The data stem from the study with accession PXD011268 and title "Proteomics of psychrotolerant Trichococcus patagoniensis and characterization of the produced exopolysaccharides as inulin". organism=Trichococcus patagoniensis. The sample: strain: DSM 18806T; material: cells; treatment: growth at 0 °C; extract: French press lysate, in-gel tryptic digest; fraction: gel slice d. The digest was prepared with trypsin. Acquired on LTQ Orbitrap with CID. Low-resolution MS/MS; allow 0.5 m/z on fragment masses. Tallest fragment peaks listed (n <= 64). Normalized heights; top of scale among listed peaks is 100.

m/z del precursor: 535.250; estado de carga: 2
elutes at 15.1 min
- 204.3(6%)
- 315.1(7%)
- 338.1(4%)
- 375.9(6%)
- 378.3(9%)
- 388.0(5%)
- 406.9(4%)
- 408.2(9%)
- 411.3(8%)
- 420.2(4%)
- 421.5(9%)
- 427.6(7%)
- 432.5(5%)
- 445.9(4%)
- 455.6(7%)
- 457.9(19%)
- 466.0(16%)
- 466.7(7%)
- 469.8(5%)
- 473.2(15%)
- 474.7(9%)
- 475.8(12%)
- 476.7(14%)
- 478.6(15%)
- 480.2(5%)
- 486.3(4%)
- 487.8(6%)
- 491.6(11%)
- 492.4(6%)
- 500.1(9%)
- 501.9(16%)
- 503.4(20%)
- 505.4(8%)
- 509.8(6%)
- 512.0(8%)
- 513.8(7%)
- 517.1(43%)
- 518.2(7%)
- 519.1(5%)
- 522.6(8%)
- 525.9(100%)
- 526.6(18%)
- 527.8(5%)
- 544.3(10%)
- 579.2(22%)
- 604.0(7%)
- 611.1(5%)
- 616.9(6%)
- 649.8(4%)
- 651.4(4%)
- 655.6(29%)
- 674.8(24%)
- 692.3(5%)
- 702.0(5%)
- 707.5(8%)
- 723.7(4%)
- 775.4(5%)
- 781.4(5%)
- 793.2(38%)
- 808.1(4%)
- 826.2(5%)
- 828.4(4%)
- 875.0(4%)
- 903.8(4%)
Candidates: {"M[+15.9949]ETIIM[+15.9949]DGK": "confident, 98%"}
Modified residues: oxidation on M1 and oxidation on M6
Formula: C43H76N10O17S2
Theoretical neutral mass: 1068.4831 Da
Share of listed intensity explained: 31%
Backbone bonds with an ion: 5 of 8
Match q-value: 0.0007
Source protein: Bifunctional protein FolD (folD, A0A2T5IKH1)
Residues: 1-9
Species: Trichococcus patagoniensis
Measured neutral mass: 1068.485 Da
Annotated peaks:
204.3 → y2 +GK
466.0 → y4 +M[+15.9949]D
579.2 → y5 +I
692.3 → y6 +I
793.2 → y7 +T
378.3 → b3 +M[+15.9949]ET
775.4 → y7-H2O
473.2 → b4-H2O
525.9 → p-H2O 2+